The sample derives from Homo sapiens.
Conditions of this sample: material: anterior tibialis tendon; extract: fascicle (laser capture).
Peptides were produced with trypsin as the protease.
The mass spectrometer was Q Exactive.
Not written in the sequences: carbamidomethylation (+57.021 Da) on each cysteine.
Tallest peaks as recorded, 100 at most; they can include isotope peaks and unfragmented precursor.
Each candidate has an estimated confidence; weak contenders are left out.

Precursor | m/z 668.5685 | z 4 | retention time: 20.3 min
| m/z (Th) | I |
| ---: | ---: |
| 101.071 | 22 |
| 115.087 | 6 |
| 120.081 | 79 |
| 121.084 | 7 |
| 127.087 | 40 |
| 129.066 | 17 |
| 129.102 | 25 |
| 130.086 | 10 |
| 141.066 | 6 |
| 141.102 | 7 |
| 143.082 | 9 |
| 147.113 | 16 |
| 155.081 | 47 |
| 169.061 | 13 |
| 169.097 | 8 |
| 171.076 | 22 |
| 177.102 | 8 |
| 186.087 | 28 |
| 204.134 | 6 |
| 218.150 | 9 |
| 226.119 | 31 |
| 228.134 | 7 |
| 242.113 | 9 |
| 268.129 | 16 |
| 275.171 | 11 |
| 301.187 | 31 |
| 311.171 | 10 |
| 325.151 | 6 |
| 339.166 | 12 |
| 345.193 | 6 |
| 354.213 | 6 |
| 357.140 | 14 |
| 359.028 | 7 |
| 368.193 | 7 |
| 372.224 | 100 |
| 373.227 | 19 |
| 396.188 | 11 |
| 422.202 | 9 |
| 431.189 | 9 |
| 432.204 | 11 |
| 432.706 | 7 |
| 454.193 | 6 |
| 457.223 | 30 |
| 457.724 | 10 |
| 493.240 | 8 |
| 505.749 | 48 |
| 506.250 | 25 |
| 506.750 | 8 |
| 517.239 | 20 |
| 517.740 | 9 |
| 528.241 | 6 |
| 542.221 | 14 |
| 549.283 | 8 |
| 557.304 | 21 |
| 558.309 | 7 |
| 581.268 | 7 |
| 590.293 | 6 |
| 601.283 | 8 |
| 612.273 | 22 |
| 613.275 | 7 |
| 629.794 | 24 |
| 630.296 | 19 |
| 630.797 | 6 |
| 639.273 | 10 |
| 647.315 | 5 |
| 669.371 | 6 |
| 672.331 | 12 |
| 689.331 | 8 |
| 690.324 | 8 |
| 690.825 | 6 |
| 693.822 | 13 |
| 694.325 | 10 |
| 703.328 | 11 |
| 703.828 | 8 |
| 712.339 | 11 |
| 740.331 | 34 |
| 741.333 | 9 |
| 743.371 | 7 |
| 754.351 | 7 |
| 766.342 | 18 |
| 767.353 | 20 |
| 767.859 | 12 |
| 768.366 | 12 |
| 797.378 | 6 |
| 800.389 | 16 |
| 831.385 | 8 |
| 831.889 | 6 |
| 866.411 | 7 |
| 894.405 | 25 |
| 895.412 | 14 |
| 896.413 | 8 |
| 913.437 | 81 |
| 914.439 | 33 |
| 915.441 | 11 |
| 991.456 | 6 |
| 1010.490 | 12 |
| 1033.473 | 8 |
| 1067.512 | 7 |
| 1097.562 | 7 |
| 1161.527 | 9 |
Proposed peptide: GAPGDRGEPGPP(ox)GPAGFAGPP(ox)GADGQPGAK 70%; else something unlisted 30%
Annotated peaks:
147.113 y1
218.150 y2
275.171 y3
372.224 y4
557.304 y6
672.331 y7
743.371 y8
800.389 y9
913.437 y10
457.223 y10++
1010.490 y11
505.749 y11++
1067.512 y12
129.066 b2
226.119 b3
740.331 b8
894.405 b10
991.456 b11
1161.527 b13
581.268 b13++
629.794 b14++
693.822 b16++
767.353 b17++
831.385 b19++
129.102 y1-H2O
130.086 y1-NH3
354.213 y4-H2O
101.071 a2
712.339 a8
866.411 a10
127.087 int PG-CO
141.102 int AP-CO
143.082 int P(ox)G-CO
155.081 int PG
169.097 int AP
171.076 int P(ox)G
186.087 int GQ
242.113 int P(ox)GA
268.129 int GPP(ox)
325.151 int GPP(ox)G
339.166 int P(ox)GPA
357.140 int P(ox)GAD
396.188 int P(ox)GPAG
422.202 int PGPP(ox)G
454.193 int PP(ox)GAD
493.240 int PP(ox)GPAG
542.221 int P(ox)GADGQ
612.273 int PGDRGE
120.081 imm. F
121.084 imm. F isotope
373.227 y4 isotope
457.724 y10++ isotope
506.250 y11++ isotope
506.750 y11++ 2nd isotope
558.309 y6 isotope
613.275 int PGDRGE isotope
630.296 b14++ isotope
630.797 b14++ 2nd isotope
694.325 b16++ isotope
741.333 b8 isotope
767.859 b17++ isotope
768.366 b17++ 2nd isotope
831.889 b19++ isotope
895.412 b10 isotope
896.413 b10 2nd isotope
914.439 y10 isotope
915.441 y10 2nd isotope